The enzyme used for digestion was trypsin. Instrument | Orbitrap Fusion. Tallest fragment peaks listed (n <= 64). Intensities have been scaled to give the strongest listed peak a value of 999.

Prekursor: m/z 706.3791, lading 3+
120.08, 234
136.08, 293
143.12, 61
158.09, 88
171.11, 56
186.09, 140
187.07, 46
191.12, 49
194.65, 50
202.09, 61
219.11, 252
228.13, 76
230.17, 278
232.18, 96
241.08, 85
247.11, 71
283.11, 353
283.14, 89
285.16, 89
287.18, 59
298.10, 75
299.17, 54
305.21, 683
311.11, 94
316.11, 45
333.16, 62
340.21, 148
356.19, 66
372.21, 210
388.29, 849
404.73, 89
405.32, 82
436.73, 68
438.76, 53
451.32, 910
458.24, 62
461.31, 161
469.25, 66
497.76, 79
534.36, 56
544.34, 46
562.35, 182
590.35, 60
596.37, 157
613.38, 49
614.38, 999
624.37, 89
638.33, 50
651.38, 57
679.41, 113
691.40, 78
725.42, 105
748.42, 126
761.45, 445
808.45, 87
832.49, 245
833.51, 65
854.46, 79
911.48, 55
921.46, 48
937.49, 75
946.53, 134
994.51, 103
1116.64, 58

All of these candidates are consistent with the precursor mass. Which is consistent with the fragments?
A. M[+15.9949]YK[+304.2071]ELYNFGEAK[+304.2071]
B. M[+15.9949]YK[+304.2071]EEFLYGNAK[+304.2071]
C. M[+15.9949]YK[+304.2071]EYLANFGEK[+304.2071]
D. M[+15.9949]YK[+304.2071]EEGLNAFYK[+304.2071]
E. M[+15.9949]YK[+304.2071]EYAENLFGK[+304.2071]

The answer is D.

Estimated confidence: 99%
Annotation: 614.38 [y(2)], 451.32 [y(1)], 305.21 [tag ion], 761.45 [y(3)], 283.11 [a(2)], 136.08 [imm. Y], 219.11 [internal-AF], 832.49 [y(4)], 120.08 [imm. F], 372.21 [b(3)^2], 562.35 [internal-K[+304.2071]E], 596.37 [y(2)-18], 186.09 [internal-NA], 946.53 [y(5)], 748.42 [internal-K[+304.2071]EEG], 679.41 [b(3)-64], 725.42 [internal-YK[+304.2071]E], 994.51 [b(6)-64], 311.11 [b(2)], 285.16 [internal-GLN], 158.09 [internal-NA-28], 808.45 [b(4)-64], 854.46 [internal-YK[+304.2071]EE], 691.40 [internal-K[+304.2071]EE], 228.13 [internal-LN], 298.10 [internal-EEG-18], 937.49 [b(5)-64], 247.11 [b(2)-64], 436.73 [b(4)^2], 356.19 [internal-GLNA], 333.16 [internal-NAF], 143.12 [internal-GL-28], 1116.64 [y(7)], 171.11 [internal-GL], 534.36 [internal-K[+304.2071]E-28], 299.17 [internal-LNA], 191.12 [internal-AF-28], 187.07 [internal-EG], 544.34 [internal-K[+304.2071]E-18], 316.11 [internal-EEG]